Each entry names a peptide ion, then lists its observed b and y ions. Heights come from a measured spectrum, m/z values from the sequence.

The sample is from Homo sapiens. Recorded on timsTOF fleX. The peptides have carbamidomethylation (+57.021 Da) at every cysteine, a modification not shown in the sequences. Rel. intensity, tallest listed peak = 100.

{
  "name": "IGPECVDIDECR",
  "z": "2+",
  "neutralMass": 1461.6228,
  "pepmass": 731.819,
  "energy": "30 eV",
  "peak_mz": [335.150, 464.192, 557.239, 579.219, 656.307, 692.303, 771.334, 807.330, 884.418, 906.399, 1066.429, 1195.472, 1292.525],
  "ab": [65, 76, 56, 67, 64, 57, 50, 86, 11, 100, 16, 15, 64],
  "annotation": ["y2", "y3", "b5", "y4", "b6", "y5", "b7", "y6", "b8", "y7", "y8", "y9", "y10"]
}

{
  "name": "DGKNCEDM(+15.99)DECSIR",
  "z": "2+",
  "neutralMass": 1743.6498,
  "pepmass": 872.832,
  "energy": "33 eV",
  "peak_mz": [301.151, 375.235, 575.224, 664.308, 819.294, 1210.399, 1444.514],
  "ab": [67, 48, 100, 79, 45, 34, 40],
  "annotation": ["b3", "y3", "b5", "y5", "b7", "b10", "y11"]
}

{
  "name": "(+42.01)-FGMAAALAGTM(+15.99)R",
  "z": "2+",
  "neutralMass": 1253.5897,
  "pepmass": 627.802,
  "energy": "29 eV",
  "peak_mz": [449.185, 480.223, 591.260, 775.381, 806.419, 877.456],
  "ab": [87, 77, 19, 100, 77, 47],
  "annotation": ["b4", "y4", "b6", "b8", "y8", "y9"]
}

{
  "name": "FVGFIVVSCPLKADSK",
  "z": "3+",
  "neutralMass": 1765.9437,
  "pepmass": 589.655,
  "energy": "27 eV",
  "peak_mz": [247.144, 304.166, 552.790, 602.324, 658.866, 758.441, 760.911, 762.455, 918.471, 1005.503, 1104.572],
  "ab": [89, 100, 71, 77, 12, 66, 88, 51, 71, 70, 14],
  "annotation": ["b2", "b3", "y10++", "y11++", "y12++", "y7", "y14++", "b7", "y8", "y9", "y10"]
}

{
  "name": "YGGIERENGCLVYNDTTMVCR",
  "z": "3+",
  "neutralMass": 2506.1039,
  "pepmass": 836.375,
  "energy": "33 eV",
  "peak_mz": [391.198, 460.217, 766.339, 870.886, 976.448, 1058.964, 1115.506],
  "ab": [78, 35, 89, 66, 30, 56, 100],
  "annotation": ["b4", "b8++", "y12++", "b15++", "b9", "y17++", "y18++"]
}

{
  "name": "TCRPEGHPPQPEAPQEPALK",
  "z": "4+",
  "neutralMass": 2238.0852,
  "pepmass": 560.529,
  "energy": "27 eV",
  "peak_mz": [331.234, 391.724, 418.187, 428.287, 468.211, 557.329, 580.767, 644.282, 685.388, 693.815, 701.304, 701.372, 729.333, 777.860, 782.441, 838.362, 841.889, 853.478, 906.410, 911.460, 982.520, 1079.573, 1160.527],
  "ab": [47, 50, 15, 17, 20, 56, 14, 29, 56, 55, 45, 36, 100, 32, 77, 35, 33, 39, 26, 30, 33, 22, 6],
  "annotation": ["y3", "y7++", "b3", "y4", "b8++", "y5", "b10++", "b5", "y6", "b12++", "b6", "y13++", "b13++", "b14++", "y7", "b7", "b15++", "y8", "b16++", "y17++", "y9", "y10", "b10"]
}

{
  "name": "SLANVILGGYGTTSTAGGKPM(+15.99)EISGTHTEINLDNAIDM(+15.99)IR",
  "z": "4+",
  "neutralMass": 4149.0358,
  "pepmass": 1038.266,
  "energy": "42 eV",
  "peak_mz": [386.203, 485.272, 550.265, 598.356, 711.440, 768.461, 988.546, 1146.615, 1303.667],
  "ab": [47, 26, 54, 72, 100, 84, 13, 13, 60],
  "annotation": ["b4", "b5", "y4", "b6", "b7", "b8", "b10", "b12", "y11"]
}

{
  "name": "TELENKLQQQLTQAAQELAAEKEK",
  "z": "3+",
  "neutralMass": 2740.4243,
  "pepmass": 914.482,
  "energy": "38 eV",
  "peak_mz": [404.250, 663.357, 675.367, 765.412, 788.451, 828.446, 829.441, 917.494, 956.505, 977.497, 1014.042, 1045.552, 1116.589, 1199.632, 1325.706],
  "ab": [22, 77, 10, 100, 49, 11, 44, 41, 65, 66, 75, 45, 11, 51, 58],
  "annotation": ["y3", "b11++", "y6", "y14++", "y7", "b7", "y15++", "y8", "b8", "b17++", "y18++", "y9", "y10", "y21++", "b11"]
}

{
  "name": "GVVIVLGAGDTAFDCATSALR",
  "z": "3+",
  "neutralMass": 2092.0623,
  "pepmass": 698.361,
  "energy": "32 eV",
  "peak_mz": [369.250, 447.211, 468.318, 520.745, 547.320, 556.264, 581.402, 618.357, 638.424, 756.841, 778.388, 813.383, 881.509, 893.415, 1040.483, 1111.520],
  "ab": [60, 89, 98, 75, 44, 68, 54, 52, 71, 55, 94, 100, 52, 54, 58, 11],
  "annotation": ["b4", "y8++", "b5", "y9++", "y5", "y10++", "b6", "y6", "b7", "y15++", "y7", "y16++", "b10", "y8", "y9", "y10"]
}